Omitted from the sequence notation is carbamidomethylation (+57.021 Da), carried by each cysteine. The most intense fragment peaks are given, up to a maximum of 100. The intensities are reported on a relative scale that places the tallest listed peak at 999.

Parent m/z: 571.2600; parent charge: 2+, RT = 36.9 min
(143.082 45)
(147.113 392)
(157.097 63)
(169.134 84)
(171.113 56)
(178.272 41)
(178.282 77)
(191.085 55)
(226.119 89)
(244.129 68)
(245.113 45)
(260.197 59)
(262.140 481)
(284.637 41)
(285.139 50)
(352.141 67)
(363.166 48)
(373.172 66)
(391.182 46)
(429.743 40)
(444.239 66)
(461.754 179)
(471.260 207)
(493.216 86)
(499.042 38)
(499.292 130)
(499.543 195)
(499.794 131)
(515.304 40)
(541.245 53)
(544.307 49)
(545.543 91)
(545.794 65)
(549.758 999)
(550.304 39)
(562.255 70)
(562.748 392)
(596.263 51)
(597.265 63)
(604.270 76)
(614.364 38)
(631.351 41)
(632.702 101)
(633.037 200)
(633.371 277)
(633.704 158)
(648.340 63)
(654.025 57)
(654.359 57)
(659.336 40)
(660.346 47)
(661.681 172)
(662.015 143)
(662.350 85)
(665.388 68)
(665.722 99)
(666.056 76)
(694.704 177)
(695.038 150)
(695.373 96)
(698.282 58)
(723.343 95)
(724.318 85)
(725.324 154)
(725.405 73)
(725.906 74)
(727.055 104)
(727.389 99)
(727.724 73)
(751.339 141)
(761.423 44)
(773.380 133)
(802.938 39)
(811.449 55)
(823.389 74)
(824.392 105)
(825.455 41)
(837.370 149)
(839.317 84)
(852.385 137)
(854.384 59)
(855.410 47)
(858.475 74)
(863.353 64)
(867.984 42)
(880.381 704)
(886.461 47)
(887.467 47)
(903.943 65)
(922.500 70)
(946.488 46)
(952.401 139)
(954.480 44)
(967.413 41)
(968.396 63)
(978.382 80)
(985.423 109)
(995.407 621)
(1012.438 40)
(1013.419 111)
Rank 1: [+43.0058]-LMRCFEDK - very likely, 90%
Mods: carbamylation on the N-terminus | Molecular formula: C47H76N14O15S2 | Monoisotopic mass: 1140.5056 Da | Bond coverage: 7 of 7 | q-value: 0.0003 | Measured neutral mass: 1140.505 Da | Order not fixed by the main ion series: none
Peak identities:
* 147.113 = y1
* 157.097 = b1
* 244.129 = y2-H2O
* 245.113 = y2-NH3
* 262.140 = y2
* 373.172 = y3-H2O
* 391.182 = y3
* 444.239 = b3
* 493.216 = y7^2
* 562.255 = p-H2O^2
* 562.748 = p-NH3^2
* 604.270 = b4
* 698.282 = y5
* 723.343 = a5
* 751.339 = b5
* 852.385 = a6
* 854.384 = y6
* 863.353 = b6-NH3
* 880.381 = b6
* 967.413 = y7-H2O
* 968.396 = y7-NH3
* 978.382 = b7-NH3
* 985.423 = y7
* 995.407 = b7

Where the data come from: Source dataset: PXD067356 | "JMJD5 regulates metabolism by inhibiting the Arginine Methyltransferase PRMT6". Organisms in this study: Homo sapiens and Mus musculus. Sample details: genotype: JMJD5 wild type. Proteins were proteolysed with trypsin. MS2 spectra: HCD, acquired on Orbitrap Fusion Lumos.